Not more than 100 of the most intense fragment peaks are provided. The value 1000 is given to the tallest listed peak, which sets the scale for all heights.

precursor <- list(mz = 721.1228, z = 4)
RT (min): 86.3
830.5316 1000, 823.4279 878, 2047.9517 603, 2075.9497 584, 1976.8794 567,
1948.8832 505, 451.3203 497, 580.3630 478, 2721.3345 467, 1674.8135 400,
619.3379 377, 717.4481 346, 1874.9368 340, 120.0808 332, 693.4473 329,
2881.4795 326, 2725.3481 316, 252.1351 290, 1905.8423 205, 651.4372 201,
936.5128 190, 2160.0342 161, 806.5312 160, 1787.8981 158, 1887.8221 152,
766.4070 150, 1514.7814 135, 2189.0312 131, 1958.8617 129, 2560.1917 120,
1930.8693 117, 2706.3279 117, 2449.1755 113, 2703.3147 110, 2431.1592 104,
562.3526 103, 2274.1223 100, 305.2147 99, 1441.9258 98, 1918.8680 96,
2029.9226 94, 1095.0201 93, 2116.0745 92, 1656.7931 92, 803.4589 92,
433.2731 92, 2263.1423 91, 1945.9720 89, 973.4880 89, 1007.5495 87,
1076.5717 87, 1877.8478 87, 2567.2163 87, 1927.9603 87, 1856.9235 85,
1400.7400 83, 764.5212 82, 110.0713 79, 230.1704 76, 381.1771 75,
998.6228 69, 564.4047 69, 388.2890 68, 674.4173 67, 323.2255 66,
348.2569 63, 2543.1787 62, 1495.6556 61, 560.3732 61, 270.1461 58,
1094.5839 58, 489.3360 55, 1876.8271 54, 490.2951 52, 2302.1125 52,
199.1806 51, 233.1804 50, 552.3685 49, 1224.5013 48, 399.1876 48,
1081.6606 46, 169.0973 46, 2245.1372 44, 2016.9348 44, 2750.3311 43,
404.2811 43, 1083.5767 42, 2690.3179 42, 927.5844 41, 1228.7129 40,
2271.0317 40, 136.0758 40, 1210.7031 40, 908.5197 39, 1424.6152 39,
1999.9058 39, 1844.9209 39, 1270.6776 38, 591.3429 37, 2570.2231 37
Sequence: no peptide assigned
Observed mass: 2880.462 Da

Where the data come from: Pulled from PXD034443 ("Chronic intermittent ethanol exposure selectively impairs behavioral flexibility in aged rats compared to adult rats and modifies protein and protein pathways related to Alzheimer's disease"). Sample source (organism): Rattus norvegicus. Sample details: material: hippocampus; time: aged (70 weeks old at start); tmt mix: ethanol gavage and water gavage rats; fraction: 4. Proteolysis: trypsin. Instrument of acquisition: Q Exactive HF.